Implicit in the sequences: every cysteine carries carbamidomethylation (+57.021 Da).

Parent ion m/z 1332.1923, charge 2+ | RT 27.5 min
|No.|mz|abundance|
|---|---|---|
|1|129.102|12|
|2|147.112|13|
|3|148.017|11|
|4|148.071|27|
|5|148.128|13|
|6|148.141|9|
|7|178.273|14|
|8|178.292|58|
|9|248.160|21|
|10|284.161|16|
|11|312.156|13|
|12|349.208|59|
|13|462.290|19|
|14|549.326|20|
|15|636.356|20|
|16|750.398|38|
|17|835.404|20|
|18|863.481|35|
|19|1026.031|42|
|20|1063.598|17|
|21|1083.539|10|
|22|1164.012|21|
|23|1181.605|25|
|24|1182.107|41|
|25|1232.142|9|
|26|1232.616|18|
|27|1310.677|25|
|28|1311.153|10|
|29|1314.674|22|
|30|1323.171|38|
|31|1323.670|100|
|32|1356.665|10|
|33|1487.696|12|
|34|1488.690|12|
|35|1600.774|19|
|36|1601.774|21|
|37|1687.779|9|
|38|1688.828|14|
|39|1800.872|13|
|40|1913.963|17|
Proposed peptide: ISTPVDVNNREMMLSIINSSITTK
Est. probability: 99%
Modified residues: none
Molecular formula: C112H195N31O39S2
Precursor mass error: +1.1 ppm
Share of listed intensity explained: 71%
Backbone bonds with an ion: 15 of 23
Species: Mus musculus
Peak labels: 129.102: y1-H2O | 147.112: y1 | 248.160: y2 | 284.161: b3-H2O | 312.156: internal PVD | 349.208: y3 | 462.290: y4 | 549.326: y5 | 636.356: y6 | 750.398: y7 | 835.404: b15-H2O++ | 863.481: y8 | 1026.031: y18++ | 1063.598: y10 | 1083.539: y19++ | 1181.605: y21++ | 1182.107: y21++ isotope | 1232.142: y22++ | 1323.171: prec-H2O++ | 1323.670: prec-NH3++ | 1356.665: b12 | 1487.696: b13 | 1488.690: b13 isotope | 1600.774: b14 | 1601.774: b14 isotope | 1913.963: b17

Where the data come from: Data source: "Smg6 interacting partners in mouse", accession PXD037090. The sample was prepared from Mus musculus. Enzymatic digestion was performed using trypsin. Instrument and fragmentation method: LTQ Orbitrap Elite, HCD.